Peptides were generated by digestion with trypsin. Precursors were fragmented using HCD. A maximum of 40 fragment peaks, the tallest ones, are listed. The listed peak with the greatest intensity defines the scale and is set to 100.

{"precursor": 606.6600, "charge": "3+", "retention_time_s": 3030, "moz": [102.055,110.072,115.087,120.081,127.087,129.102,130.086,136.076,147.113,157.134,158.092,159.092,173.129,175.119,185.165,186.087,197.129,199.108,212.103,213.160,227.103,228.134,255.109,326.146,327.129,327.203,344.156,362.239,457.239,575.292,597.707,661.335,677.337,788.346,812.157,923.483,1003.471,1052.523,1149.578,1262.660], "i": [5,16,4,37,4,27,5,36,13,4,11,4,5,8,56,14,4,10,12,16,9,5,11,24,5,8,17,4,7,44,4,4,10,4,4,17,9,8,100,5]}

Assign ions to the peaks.
147.113 y1
362.239 y3
923.483 y8
1052.523 y9
1149.578 y10
575.292 y10^2
1262.660 y11
213.160 b2
327.203 b3
129.102 y1-H2O
130.086 y1-NH3
185.165 a2
158.092 int NA-CO
186.087 int NA
199.108 int PE-CO
227.103 int PE
228.134 int LN
344.156 int NASA
102.055 imm. E
120.081 imm. F

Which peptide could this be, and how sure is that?
VLNASAIPEGQ[Deamidated]FIDSKK (99%)

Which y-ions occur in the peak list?
y1, y3, y8, y9, y10 and y11.

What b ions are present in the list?
b2 and b3.

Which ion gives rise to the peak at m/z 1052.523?
m/z 1052.523 corresponds to y9, i.e. the last 9 residues (EGQFIDSKK), charge 1+.

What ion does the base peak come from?
At m/z 1149.578 the ion is y10, which denotes the last 10 residues (PEGQFIDSKK), charge 1+.